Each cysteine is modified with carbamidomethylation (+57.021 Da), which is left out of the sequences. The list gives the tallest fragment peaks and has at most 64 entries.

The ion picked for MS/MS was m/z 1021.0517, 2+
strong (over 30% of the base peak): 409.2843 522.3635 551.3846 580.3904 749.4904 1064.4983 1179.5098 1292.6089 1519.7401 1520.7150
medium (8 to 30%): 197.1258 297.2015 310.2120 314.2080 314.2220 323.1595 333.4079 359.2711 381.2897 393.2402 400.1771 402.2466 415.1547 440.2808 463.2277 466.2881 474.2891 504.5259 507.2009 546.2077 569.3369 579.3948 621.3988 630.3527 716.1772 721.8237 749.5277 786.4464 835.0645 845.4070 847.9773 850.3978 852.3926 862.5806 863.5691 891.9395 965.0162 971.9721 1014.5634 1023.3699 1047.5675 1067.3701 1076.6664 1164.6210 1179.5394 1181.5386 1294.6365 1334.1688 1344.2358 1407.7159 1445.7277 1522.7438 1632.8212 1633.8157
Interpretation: LPVVIGGLLDVDCSEDVIK
Chance of being right: 99%
Molecular formula: C90H153N21O30S
Monoisotopic mass: 2040.0813 Da
Error: +3.7 ppm
Intensity explained: 44%
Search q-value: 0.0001
Species: Homo sapiens
Stretches of unproven order: L1-V3, G7-L8, C13-E15, V17-K19
Peaks accounted for: 310.2120 b3, 359.2711 y3, 381.2897 a4, 409.2843 b4, 474.2891 y4, 522.3635 b5, 579.3948 b6, 749.4904 b8, 850.3978 y7, 862.5806 b9, 1064.4983 y9, 1076.6664 b11, 1179.5098 y10, 1292.6089 y11, 1519.7401 y14, 1632.8212 y15, 1633.8157 y15 iso1

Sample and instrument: Sample source (organism): Homo sapiens. Conditions of this sample: strain: FreeStyle 293-F; material: cells; treatment: vehicle (DMSO); time: 10 min. The protease here was trypsin.